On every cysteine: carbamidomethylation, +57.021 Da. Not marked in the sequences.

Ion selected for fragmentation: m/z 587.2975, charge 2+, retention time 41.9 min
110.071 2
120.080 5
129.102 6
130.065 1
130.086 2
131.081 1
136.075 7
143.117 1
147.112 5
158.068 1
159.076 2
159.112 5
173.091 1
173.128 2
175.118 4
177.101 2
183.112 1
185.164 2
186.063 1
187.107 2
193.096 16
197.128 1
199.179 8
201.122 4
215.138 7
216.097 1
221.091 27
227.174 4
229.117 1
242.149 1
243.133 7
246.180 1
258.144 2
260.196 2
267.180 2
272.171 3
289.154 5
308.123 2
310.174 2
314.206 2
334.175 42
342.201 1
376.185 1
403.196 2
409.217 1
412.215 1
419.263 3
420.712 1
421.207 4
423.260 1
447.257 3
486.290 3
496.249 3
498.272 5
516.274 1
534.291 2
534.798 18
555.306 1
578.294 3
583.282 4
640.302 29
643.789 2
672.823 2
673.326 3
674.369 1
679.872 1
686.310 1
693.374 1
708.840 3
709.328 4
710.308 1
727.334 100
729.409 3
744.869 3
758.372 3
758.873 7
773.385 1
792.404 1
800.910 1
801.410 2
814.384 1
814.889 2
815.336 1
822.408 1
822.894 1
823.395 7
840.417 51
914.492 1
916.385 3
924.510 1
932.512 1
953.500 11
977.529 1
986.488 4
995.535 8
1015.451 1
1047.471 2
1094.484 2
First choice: GYLISGSSYAR
Assignment confidence: 0.99
Modified residues: none | Chemical formula: C52H80N14O17 | Theoretical neutral mass: 1172.5826 Da | Explained intensity: 66% | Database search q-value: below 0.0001 | Source protein: Cullin-associated NEDD8-dissociated protein 1 (CAND1, Q86VP6) | Position in protein: 972-982 | Observed mass: 1172.580 Da
Peaks accounted for: {"136.075": "immonium Y", "173.128": "internal-IS-CO", "175.118": "y1", "183.112": "internal-IS-H2O", "193.096": "a2", "199.179": "internal-LI-CO", "201.122": "internal-IS", "221.091": "b2", "227.174": "internal-LI", "258.144": "internal-ISG", "314.206": "internal-LIS", "334.175": "b3", "409.217": "y3", "419.263": "a4", "420.712": "y8^2+", "447.257": "b4", "496.249": "y4", "516.274": "b5-H2O", "534.291": "b5", "578.294": "precursor-H2O^2+", "583.282": "y5", "640.302": "y6", "709.328": "y7-H2O", "710.308": "y7-NH3", "727.334": "y7", "822.408": "y8-H2O", "823.395": "y8-NH3", "840.417": "y8", "953.500": "y9"}

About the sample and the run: The material is from Homo sapiens. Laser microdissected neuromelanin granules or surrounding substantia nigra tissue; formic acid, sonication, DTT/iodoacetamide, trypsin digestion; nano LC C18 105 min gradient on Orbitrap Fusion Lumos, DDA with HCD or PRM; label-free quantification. Proteins were digested with trypsin. Peptides were fragmented with HCD and the spectra were recorded on Orbitrap Fusion Lumos.